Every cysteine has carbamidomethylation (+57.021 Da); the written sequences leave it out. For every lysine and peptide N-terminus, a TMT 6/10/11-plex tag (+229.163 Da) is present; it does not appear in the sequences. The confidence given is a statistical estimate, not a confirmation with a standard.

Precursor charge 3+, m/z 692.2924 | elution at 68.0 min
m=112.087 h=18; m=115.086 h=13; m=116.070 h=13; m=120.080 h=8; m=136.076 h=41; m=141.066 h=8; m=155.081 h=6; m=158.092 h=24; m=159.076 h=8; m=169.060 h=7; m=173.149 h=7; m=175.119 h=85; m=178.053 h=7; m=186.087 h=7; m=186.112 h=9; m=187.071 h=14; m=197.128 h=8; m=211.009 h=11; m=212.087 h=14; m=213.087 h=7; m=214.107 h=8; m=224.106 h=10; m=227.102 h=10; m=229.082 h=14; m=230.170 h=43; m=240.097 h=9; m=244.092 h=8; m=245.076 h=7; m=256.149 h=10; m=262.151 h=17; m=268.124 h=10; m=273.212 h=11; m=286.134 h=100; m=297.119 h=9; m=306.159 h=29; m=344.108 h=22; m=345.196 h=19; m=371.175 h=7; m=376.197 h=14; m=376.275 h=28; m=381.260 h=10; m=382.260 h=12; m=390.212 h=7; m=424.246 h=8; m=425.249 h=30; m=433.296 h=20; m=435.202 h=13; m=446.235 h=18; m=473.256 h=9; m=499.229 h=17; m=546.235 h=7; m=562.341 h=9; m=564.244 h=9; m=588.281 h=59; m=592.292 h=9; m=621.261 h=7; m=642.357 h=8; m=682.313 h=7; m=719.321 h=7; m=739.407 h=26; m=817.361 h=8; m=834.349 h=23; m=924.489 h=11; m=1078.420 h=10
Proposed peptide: DQDMDEDYNREMER
Posterior probability: 0.99
Mods: only the fixed ones
Monoisotopic mass: 2073.8571 Da
Error: -0.8 ppm
Matched intensity: 38%
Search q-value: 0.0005
Organism: Homo sapiens
Measured neutral mass: 2073.855 Da
What each peak is: [(112.087, "imm(R-NH3)"), (136.076, "imm(Y)"), (158.092, "y1-NH3"), (175.119, "y1"), (230.170, "intact tag"), (345.196, "b1"), (435.202, "y3"), (473.256, "b2"), (499.229, "y7^2"), (546.235, "y4-H2O"), (564.244, "y4"), (588.281, "b3"), (621.261, "y9^2"), (719.321, "b4"), (817.361, "y6-NH3"), (834.349, "b5"), (1078.420, "b7")]

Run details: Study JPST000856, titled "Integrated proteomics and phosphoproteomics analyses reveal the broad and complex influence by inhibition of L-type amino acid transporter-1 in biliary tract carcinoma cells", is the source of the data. The sample analysed here came from Homo sapiens. Conditions of this sample: strain: KKU-055; material: biliary tract cancer cells; extract: whole proteome. The sample was digested using trypsin. The peptides were measured on Q Exactive.